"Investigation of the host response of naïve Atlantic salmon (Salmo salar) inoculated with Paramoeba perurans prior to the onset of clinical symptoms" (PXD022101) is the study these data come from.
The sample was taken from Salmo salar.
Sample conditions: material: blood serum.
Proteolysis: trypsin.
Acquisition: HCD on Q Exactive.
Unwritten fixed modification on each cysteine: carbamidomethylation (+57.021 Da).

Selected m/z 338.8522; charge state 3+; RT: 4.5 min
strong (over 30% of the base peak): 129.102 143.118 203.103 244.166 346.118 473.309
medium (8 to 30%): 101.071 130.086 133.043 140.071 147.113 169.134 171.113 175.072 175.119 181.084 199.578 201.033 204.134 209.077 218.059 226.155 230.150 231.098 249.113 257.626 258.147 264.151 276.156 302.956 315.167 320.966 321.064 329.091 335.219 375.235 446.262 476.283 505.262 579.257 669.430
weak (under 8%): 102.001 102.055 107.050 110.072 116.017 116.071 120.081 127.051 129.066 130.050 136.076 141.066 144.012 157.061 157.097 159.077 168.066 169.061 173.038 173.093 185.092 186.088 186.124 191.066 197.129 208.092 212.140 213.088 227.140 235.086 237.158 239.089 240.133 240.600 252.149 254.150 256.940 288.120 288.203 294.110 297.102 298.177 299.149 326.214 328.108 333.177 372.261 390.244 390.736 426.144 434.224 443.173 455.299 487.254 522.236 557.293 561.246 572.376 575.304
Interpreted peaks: 147.113 = y1+ +K, 244.166 = y2+ +P, 372.261 = y3+ +K, 473.309 = y4+ +T, 237.158 = y4++, 572.376 = y5+ +V, 669.430 = y6+ +P, 335.219 = y6++, 218.059 = b2+ +CG, 346.118 = b3+ +Q, 443.173 = b4+ +P, 129.102 = y1-H2O+, 130.086 = y1-NH3+, 226.155 = y2-H2O+, 227.140 = y2-NH3+, 455.299 = y4-H2O+, 326.214 = y6-H2O++, 390.244 = y7-H2O++, 390.736 = y7-NH3++, 328.108 = b3-H2O+, 329.091 = b3-NH3+, 426.144 = b4-NH3+, 133.043 = a1+, 333.177 = precursor-NH3+++, 298.177 = internal PVT, 101.071 = imm(Q)
Best candidate: CGQPVTKPK 0.99
Modifications: only the fixed ones
Calculated monoisotopic mass: 1013.5328 Da
Precursor error: +1.9 ppm
Intensity explained: 39%
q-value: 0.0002
Species: Salmo salar